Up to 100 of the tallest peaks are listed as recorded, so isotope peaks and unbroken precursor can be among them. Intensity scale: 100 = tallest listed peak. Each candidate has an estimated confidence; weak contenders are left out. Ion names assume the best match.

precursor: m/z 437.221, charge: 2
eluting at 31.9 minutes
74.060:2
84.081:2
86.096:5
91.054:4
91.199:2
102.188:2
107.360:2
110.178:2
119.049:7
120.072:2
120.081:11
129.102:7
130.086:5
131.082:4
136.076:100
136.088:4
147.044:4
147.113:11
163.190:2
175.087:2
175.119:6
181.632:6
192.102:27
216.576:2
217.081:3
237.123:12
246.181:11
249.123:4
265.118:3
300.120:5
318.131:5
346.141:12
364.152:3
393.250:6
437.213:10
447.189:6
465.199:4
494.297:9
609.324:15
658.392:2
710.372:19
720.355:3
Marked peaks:
y(1)	147.113
y(2)	246.181
y(3)	393.250
y(4)	494.297
y(5)	609.324
y(6)	710.372
b(2)	265.118
y(1)-H2O	129.102
y(1)-NH3	130.086
a(2)	237.123
int TD	217.081
int TF	249.123
int TDT-H2O	300.120
int TDT	318.131
int DTF-H2O	346.141
int DTF	364.152
int TDTF	465.199
imm T	74.060
imm K-NH3	84.081
imm F	120.081
imm Y	136.076
Top hit: YTDTFVK
Posterior probability: 0.99
Close rivals: -
Formula: C41H60N8O13
Matched intensity: 71%
Backbone bonds with an ion: 6 of 6

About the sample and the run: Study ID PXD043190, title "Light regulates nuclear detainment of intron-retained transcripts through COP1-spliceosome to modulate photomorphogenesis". Source organism: Arabidopsis thaliana. The sample: genotype: DCS1 overexpression (YFP tag); treatment: immunoprecipitation bait DCS1 (YFP tag). The proteins underwent trypsin digestion. Acquired on Orbitrap Fusion with HCD.